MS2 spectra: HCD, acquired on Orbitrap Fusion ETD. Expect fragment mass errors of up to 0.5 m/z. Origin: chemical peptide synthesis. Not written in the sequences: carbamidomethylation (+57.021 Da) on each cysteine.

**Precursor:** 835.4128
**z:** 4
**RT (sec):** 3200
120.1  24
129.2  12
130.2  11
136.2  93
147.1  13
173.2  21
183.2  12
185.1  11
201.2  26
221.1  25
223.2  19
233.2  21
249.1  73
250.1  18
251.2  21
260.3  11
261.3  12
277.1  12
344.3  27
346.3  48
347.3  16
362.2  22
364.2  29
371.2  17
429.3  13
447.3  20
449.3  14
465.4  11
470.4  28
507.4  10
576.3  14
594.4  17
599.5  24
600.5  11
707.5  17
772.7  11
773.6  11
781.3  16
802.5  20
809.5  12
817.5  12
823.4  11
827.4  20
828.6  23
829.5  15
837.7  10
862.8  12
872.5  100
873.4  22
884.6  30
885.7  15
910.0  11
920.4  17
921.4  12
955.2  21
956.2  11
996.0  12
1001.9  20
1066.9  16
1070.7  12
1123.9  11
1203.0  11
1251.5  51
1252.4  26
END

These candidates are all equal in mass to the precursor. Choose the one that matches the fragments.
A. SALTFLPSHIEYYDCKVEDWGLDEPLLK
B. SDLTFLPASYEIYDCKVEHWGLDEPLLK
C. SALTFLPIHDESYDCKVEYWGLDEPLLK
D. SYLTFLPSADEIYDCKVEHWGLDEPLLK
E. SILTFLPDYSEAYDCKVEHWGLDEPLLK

D
Number of matched b and y ions: 11 for A, 13 for B, 9 for C, 18 for D and 15 for E.

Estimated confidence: 99%
Peaks accounted for:
* 147.1 = y_1
* 260.3 = y_2
* 470.4 = y_4
* 599.5 = y_5
* 884.6 = y_8
* 1070.7 = y_9
* 862.8 = y_14²⁺
* 920.4 = y_15²⁺
* 872.5 = y_22³⁺
* 251.2 = b_2
* 364.2 = b_3
* 465.4 = b_4
* 1066.9 = b_18²⁺
* 129.2 = y_1-H2O
* 809.5 = y_7-H2O
* 346.3 = b_3-H2O
* 447.3 = b_4-H2O
* 594.4 = b_5-H2O
* 707.5 = b_6-H2O
* 223.2 = a_2
* 233.2 = b_2-H2O or b_4²⁺
* 1001.9 = y_16²⁺ or b_17²⁺
* 120.1 = immonium F
* 136.2 = immonium Y
* 600.5 = y_5 iso1
* 885.7 = y_8 iso1